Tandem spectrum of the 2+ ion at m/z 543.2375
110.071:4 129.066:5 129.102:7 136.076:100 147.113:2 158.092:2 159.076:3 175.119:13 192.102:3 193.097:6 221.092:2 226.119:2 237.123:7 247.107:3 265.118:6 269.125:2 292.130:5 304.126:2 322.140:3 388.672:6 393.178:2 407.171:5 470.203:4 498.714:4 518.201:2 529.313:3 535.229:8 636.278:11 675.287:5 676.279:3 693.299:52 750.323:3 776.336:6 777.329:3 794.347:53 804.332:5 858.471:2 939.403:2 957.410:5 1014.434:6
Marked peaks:
y1+: 175.119
y3+: 407.171
y4+: 535.229
y5+: 636.278
y6+: 693.299
y7+: 794.347
y8+: 957.410
y9+: 1014.434
b2+: 129.066
b3+: 292.130
b4+: 393.178
y1-NH3+: 158.092
y4-NH3+: 518.201
y6-H2O+: 675.287
y6-NH3+: 676.279
y7-H2O+: 776.336
y7-H2O++: 388.672
y8-H2O+: 939.403
y8-H2O++: 470.203
y9-H2O++: 498.714
int. TG: 159.076
int. GY-CO: 193.097
int. GY: 221.092
int. YT-CO: 237.123
int. YT-H2O: 247.107
int. YT: 265.118
int. GYT: 322.140
Y immonium: 136.076
Best candidate: AGYTGTQCER
Est. probability: 0.99
Elemental formula: C43H68N14O17S; Mass error: -0.3 ppm; Share of listed intensity explained: 90%; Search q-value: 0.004; Protein's organism: Homo sapiens

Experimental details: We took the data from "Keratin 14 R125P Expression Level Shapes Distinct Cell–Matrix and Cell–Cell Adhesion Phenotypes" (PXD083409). Sample: Homo sapiens. The sample: material: integrin adhesion complexes from keratinocytes; time: 72 h culture; extract: DTBP-crosslinked integrin adhesion complex isolation, in-gel trypsin digestion. Proteolysis was carried out with trypsin. Acquired on Q Exactive HF.